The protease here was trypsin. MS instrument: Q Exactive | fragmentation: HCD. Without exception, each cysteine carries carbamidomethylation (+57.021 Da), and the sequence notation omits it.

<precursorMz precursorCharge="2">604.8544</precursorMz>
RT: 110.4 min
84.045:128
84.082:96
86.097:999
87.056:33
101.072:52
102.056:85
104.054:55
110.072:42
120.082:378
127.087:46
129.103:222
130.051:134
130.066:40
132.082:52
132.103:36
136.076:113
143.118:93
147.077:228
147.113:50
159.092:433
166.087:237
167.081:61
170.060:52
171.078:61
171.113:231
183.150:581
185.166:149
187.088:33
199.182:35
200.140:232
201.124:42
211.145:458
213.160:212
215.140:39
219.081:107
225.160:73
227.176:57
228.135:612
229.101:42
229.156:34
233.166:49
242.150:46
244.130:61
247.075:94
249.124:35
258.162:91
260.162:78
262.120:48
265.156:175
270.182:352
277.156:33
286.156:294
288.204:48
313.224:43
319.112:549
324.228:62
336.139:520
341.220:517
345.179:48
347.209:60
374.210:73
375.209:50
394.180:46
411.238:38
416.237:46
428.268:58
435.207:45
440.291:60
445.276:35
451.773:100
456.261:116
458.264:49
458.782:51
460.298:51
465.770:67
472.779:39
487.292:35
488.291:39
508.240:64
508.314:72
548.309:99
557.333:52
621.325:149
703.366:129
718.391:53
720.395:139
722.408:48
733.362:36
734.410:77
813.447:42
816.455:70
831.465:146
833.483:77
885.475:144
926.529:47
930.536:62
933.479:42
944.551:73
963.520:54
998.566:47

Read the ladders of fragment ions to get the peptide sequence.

The precursor has m/z 604.8544 and charge 2+, which gives a neutral mass of 1207.694 Da.

Take water plus a proton (19.018) as the start and read the y series from the C-terminus:
y1 166.087: +147.069 = F
y2 265.156: +99.069 = V
y? 722.408: +457.252 = an unread stretch
y? 885.475: +163.067 = Y
y? 998.566: +113.091 = L/I
Spacing between the final y ion and MH+: 210.14 = maybe L/I + P; order not shown

b-ion series, N-terminus onward, starting at 1.007 (a proton):
b2 211.145: +210.138 = maybe L/I + P; order not shown
b3 324.228: +113.083 = L/I
b4 487.292: +163.064 = Y
b6 703.366: +216.074 = maybe D + T, or E + S; order not shown
b7 831.465: +128.099 = K
b8 944.551: +113.086 = L/I
From the final b ion to the full peptide (MH+, water subtracted): 246.14 = maybe F + V; order not shown

Reading, N- to C-terminus: [210.138]LY[216.074]KLVF (unresolved stretches are given as masses). Read L as L or I.

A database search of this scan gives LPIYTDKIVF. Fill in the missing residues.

210.138: LP, 210.137 by calculation
216.074: TD, 216.075 by calculation
Total: 1207.685 Da calculated, 1207.694 Da from the precursor.

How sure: 99%
Assigned peaks:
84.082 → imm(K-NH3)
86.097 → imm(L/I)
120.082 → imm(F)
136.076 → imm(Y)
166.087 → y1
183.150 → a2
211.145 → b2
265.156 → y2
324.228 → b3
345.179 → int TDK
374.210 → int PIY
416.237 → b7 2+
458.264 → int TDKI
472.779 → b8 2+
487.292 → b4
508.240 → int YTDK
548.309 → y9 2+
703.366 → b6
722.408 → y6
813.447 → b7-H2O
831.465 → b7
885.475 → y7
926.529 → b8-H2O
944.551 → b8
998.566 → y8